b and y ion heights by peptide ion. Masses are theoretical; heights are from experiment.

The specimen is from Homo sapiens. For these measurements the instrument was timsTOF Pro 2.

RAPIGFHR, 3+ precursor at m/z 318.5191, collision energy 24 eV
312.178[97] [y2+];
459.246[66] [y3+];
495.304[67] [b5+];
516.268[100] [y4+];
642.372[41] [b6+]

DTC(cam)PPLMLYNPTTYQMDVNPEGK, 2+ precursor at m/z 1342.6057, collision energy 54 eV
430.230[92] [y4+];
544.273[100] [y5+];
758.368[11] [y7+];
815.343[82] [b7+];
928.427[51] [b8+];
1091.490[75] [b9+];
1180.530[46] [y10+];
1205.533[10] [b10+];
1479.678[28] [y13+]

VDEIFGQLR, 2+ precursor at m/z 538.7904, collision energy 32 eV
344.145[36] [b3+];
416.262[15] [y3+];
457.229[21] [b4+];
473.283[24] [y4+];
604.298[14] [b5+];
620.352[100] [y5+];
733.436[40] [y6+];
862.478[48] [y7+];
977.505[27] [y8+]

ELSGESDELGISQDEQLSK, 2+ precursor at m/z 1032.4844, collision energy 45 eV
603.262[76] [b6+];
718.289[31] [b7+];
719.357[100] [y6+];
847.332[8] [b8+];
847.416[37] [y7+];
934.448[81] [y8+];
960.416[46] [b9+];
1017.437[39] [b10+];
1047.532[49] [y9+];
1104.553[80] [y10+];
1130.521[32] [b11+];
1217.553[23] [b12+];
1217.637[20] [y11+]